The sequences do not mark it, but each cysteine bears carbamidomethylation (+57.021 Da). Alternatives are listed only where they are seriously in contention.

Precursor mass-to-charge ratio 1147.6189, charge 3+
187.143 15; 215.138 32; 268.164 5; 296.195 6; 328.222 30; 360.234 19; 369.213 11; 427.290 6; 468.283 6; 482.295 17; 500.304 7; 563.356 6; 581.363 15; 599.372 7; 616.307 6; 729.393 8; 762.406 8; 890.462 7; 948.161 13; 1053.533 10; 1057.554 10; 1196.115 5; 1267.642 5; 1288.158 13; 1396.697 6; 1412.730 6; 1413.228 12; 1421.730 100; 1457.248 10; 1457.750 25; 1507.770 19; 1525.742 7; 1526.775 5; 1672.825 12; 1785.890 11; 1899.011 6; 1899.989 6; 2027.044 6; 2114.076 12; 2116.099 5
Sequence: TLLVTAPGLGQYISGAILFEETLYQSTVDGRK
Probability: 99%
Mods: none | Formula: C156H250N38O49 | Calculated monoisotopic mass: 3439.8239 Da | Explained intensity: 84% | Backbone bonds with an ion: 18 of 31 | Observed mass: 3439.835 Da | Residues the ladder does not order: T1-L2, P7-L9, G10-I13, G15-A16, T22-L23, S26-D29, G30-K32
Peak identities:
360.23,y3
762.41,y7
890.46,y8
1053.53,y9
1267.64,y11
1396.70,y12
1525.74,y13
1672.83,y14
1785.89,y15
1899.01,y16
2027.04,y18
2114.08,y19
1057.55,y19++
1288.16,y23++
1421.73,y26++
1457.25,y27++
1507.77,y28++
215.14,b2
328.22,b3
427.29,b4
599.37,b6
1412.73,y26-H2O++
1413.23,y26-NH3++
581.36,b6-H2O
187.14,a2
268.16,internal-PGL
369.21,internal-VTAP
616.31,internal-PGLGQY
1457.75,y27++ iso1

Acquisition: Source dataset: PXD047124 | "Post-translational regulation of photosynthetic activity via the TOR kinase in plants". The sample originates from Nicotiana benthamiana. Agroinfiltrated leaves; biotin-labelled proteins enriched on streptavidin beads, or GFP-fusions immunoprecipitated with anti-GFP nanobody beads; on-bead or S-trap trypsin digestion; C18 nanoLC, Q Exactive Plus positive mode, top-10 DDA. Experimental condition: material: leaf; treatment: vehicle (DMSO). Cleaved with trypsin. Ion dissociation was performed by HCD.